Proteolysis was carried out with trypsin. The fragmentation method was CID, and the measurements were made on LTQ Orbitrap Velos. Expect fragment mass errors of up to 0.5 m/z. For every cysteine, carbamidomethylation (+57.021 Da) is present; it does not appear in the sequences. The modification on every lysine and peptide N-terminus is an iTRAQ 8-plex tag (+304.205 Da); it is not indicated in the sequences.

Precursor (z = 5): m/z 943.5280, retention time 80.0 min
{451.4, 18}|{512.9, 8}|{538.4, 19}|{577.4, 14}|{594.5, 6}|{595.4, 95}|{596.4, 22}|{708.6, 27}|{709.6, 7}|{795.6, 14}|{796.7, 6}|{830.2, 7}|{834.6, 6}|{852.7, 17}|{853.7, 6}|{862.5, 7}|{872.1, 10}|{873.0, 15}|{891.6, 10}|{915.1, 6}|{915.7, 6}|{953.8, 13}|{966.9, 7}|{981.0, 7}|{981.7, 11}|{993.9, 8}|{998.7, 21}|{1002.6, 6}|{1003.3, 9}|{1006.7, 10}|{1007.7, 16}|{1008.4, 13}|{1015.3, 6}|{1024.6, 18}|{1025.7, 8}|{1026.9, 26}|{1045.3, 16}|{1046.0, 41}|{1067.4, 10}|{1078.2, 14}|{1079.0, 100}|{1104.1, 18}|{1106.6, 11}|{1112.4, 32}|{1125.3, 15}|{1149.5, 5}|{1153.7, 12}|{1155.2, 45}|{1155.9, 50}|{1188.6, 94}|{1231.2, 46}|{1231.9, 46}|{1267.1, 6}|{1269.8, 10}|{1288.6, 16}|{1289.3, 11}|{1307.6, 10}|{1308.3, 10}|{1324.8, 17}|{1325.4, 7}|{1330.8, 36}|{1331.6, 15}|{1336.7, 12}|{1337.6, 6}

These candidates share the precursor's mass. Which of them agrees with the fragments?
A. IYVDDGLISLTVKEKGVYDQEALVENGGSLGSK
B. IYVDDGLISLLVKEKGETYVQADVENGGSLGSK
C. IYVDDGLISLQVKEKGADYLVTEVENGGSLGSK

IYVDDGLISLQVKEKGADYLVTEVENGGSLGSK, option C.

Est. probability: 99%
Matched peaks: 451.4 -> y1, 538.4 -> y2, 595.4 -> y3, 708.6 -> y4, 795.6 -> y5, 852.7 -> y6, 1336.7 -> b16^2, 1007.7 -> b19^3, 1112.4 -> b22^3, 1155.2 -> b23^3, 1231.2 -> b25^3, 834.6 -> y6-H2O, 1006.7 -> y8-NH3, 891.6 -> y7-H2O or b16^3, 596.4 -> y3+i, 709.6 -> y4+i, 796.7 -> y5+i, 853.7 -> y6+i